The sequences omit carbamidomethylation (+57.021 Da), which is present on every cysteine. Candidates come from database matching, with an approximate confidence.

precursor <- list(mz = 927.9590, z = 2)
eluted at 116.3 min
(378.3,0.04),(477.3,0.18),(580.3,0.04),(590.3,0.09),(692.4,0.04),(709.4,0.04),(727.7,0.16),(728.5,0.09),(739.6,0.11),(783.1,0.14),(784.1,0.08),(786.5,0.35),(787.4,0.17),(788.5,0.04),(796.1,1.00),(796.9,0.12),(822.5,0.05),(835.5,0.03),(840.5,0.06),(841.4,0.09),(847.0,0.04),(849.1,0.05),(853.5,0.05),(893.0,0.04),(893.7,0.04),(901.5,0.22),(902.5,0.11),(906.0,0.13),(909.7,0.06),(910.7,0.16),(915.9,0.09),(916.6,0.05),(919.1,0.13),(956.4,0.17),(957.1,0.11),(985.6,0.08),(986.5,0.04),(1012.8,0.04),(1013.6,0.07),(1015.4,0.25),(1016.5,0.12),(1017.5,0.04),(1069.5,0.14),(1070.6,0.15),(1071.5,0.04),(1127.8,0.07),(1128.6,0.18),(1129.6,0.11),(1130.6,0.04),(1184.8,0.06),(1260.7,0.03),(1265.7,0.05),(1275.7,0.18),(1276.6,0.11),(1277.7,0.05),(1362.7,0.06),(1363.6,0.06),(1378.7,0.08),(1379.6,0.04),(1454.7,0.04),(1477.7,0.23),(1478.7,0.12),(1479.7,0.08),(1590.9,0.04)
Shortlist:
1. TYLN[+0.9840]SFLNDPVINESK [high]
Modifications: deamidation on N4
Molecular formula: C83H127N19O29
Error: -0.7 ppm
Bond coverage: 10 of 15
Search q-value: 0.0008
Neutral mass: 1853.903 Da
Peak annotations:
(378.3,0.04) b3,(477.3,0.18) y4,(580.3,0.04) b5,(590.3,0.09) y5,(692.4,0.04) ?,(709.4,0.04) b6-H2O,(727.7,0.16) ?,(728.5,0.09) ?,(739.6,0.11) y13++,(783.1,0.14) ?,(784.1,0.08) ?,(786.5,0.35) y7,(787.4,0.17) y7 isotope,(788.5,0.04) ?,(796.1,1.00) y14++,(796.9,0.12) ?,(822.5,0.05) b7-H2O,(835.5,0.03) ?,(840.5,0.06) b7,(841.4,0.09) ?,(847.0,0.04) ?,(849.1,0.05) ?,(853.5,0.05) ?,(893.0,0.04) ?,(893.7,0.04) ?,(901.5,0.22) y8,(902.5,0.11) y8 isotope,(906.0,0.13) ?,(909.7,0.06) ?,(910.7,0.16) ?,(915.9,0.09) ?,(916.6,0.05) ?,(919.1,0.13) prec-H2O++,(956.4,0.17) ?,(957.1,0.11) ?,(985.6,0.08) ?,(986.5,0.04) ?,(1012.8,0.04) ?,(1013.6,0.07) ?,(1015.4,0.25) y9,(1016.5,0.12) y9 isotope,(1017.5,0.04) ?,(1069.5,0.14) b9,(1070.6,0.15) ?,(1071.5,0.04) ?,(1127.8,0.07) ?,(1128.6,0.18) y10,(1129.6,0.11) y10 isotope,(1130.6,0.04) ?,(1184.8,0.06) ?,(1260.7,0.03) ?,(1265.7,0.05) b11,(1275.7,0.18) y11,(1276.6,0.11) y11 isotope,(1277.7,0.05) ?,(1362.7,0.06) y12,(1363.6,0.06) y12 isotope,(1378.7,0.08) b12,(1379.6,0.04) b12 isotope,(1454.7,0.04) ?,(1477.7,0.23) y13,(1478.7,0.12) y13 isotope,(1479.7,0.08) ?,(1590.9,0.04) y14

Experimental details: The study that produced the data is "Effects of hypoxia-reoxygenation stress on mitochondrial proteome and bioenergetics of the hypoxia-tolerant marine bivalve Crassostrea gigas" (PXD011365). The sample was obtained from Magallana gigas. Conditions of this sample: material: gill mitochondria; extract: phosphoprotein-enriched mitochondrial proteins. The peptides result from digestion with trypsin. The peptide ions were fragmented by CID. MS2 resolution: low (0.5 m/z tolerance).